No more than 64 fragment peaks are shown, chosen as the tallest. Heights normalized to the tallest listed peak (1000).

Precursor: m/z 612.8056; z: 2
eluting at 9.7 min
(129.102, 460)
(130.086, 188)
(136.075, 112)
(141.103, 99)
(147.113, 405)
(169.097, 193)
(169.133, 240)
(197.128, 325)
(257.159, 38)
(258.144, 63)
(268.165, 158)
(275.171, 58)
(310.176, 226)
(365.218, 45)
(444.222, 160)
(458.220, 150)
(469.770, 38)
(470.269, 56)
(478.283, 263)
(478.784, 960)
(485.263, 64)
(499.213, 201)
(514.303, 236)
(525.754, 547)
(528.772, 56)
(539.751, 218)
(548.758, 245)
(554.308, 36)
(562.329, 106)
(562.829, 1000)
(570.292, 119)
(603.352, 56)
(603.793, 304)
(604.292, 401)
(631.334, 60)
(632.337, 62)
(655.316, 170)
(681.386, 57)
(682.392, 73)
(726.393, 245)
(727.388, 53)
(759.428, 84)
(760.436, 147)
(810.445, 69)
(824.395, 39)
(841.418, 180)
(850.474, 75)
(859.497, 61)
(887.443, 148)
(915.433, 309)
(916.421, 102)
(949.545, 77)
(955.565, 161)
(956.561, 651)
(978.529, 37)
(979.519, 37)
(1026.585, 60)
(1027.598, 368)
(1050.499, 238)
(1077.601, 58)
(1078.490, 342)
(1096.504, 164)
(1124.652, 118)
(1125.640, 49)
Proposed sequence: (-17.03)-QGSKDRPYYK - 99%
Mods: cyclisation to pyroglutamate on the N-terminus | Chemical formula: C55H81N15O17 | Intensity explained: 37% | Cleavages seen: 7 of 9
Fragment annotation: y1-H2O = 129.10, y1-NH3 = 130.09, Imm-Y = 136.08, y1 = 147.11, y2 = 310.18, b8^2+ = 458.22, y7^2+ = 485.26, b5 = 499.21, y8^2+ = 528.77, b9^2+ = 539.75, y4 = 570.29, precursor-H2O^2+ = 603.79, precursor-NH3^2+ = 604.29, b6 = 655.32, y5 = 726.39, y6-NH3 = 824.40, y6 = 841.42, b8 = 915.43, a9 = 1050.50, b9 = 1078.49

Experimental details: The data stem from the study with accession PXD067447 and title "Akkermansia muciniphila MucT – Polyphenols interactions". Source organism: Akkermansia muciniphila ATCC BAA-835. Recorded for this sample: strain: MucT (ATCC BAA-835); material: cells; medium: basal medium; treatment: vehicle control; time: 21 h. Proteolytic enzyme: trypsin. Precursors were fragmented using HCD; instrument: Orbitrap Exploris 480.